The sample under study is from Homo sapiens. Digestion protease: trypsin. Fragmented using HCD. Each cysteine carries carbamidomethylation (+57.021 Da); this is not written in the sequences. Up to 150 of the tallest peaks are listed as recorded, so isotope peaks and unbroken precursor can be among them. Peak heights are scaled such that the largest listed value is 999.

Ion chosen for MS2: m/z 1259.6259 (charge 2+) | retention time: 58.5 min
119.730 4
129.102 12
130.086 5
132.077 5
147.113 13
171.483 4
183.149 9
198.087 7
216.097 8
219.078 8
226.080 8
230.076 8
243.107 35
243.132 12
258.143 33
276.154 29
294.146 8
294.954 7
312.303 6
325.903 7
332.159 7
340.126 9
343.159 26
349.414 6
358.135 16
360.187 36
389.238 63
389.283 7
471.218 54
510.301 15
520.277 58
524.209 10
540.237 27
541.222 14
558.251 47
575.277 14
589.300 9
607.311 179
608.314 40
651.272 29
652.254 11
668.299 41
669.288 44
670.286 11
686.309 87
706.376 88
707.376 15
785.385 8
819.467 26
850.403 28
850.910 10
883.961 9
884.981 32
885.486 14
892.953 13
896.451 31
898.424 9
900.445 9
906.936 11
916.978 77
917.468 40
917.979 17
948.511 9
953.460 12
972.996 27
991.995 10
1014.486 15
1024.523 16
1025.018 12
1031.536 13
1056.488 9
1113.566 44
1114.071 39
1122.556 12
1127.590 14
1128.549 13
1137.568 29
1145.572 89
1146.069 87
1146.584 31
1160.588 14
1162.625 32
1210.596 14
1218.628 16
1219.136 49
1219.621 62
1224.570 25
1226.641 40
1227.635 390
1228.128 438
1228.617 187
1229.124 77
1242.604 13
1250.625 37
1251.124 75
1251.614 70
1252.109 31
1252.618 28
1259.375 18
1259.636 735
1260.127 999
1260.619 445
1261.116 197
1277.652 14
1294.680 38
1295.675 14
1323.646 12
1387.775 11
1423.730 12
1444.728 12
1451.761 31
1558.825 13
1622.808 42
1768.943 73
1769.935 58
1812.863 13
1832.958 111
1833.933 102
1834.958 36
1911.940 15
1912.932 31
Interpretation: IDNQSQPLGNKVEM(+15.99)EIVSMLEK
Match probability: 99%
Runners-up: none found
Elemental formula: C106H180N28O38S2 | Mass error: -3.3 ppm | Intensity explained: 45% | Bond coverage: 19 of 21 | Precursor neutral mass: 2517.237 Da
Explained peaks: 129.102 is y1-H2O, 130.086 is y1-NH3, 147.113 is y1, 198.087 is internal QS-H2O, 216.097 is internal QS, 219.078 is internal SM, 230.076 is internal DN, 243.107 is internal NQ, 243.132 is internal EI, 258.143 is y2-H2O, 276.154 is y2, 343.159 is b3, 358.135 is internal DNQ, 389.238 is y3, 471.218 is b4, 510.301 is internal PLGNK, 520.277 is y4, 540.237 is b5-H2O, 541.222 is b5-NH3, 558.251 is b5, 589.300 is y5-H2O, 607.311 is y5, 608.314 is y5 M+1, 668.299 is b6-H2O, 669.288 is b6-NH3, 670.286 is b6-NH3 M+1, 686.309 is b6, 706.376 is y6, 707.376 is y6 M+1, 819.467 is y7, 850.403 is b15 2+, 850.910 is b15 2+ M+1, 884.981 is y16-CH4SO 2+, 885.486 is y16-CH4SO 2+ M+1, 896.451 is b8, 898.424 is b16-NH3 2+, 906.936 is b16 2+, 916.978 is y16 2+, 948.511 is y8, 953.460 is b9, 1024.523 is y18 2+, 1025.018 is y18 2+ M+1, 1031.536 is y9-CH4SO, 1056.488 is b19-H2O 2+, 1113.566 is y20-CH4SO 2+, 1114.071 is y20-CH4SO 2+ M+1, 1145.572 is y20 2+, 1146.069 is y20 2+ M+1, 1160.588 is y10-CH4SO, 1224.570 is y10, 1227.635 is precursor-CH4SO 2+, 1228.128 is precursor-CH4SO 2+ M+1, 1250.625 is precursor-H2O 2+, 1251.124 is precursor-NH3 2+, 1277.652 is b12-NH3, 1294.680 is b12, 1295.675 is b12 M+1, 1323.646 is y11, 1423.730 is b13, 1451.761 is y12, 1622.808 is y14, 1768.943 is y16-CH4SO, 1769.935 is y16-CH4SO M+1, 1812.863 is b16, 1832.958 is y16, 1911.940 is b17, 1912.932 is b17 M+1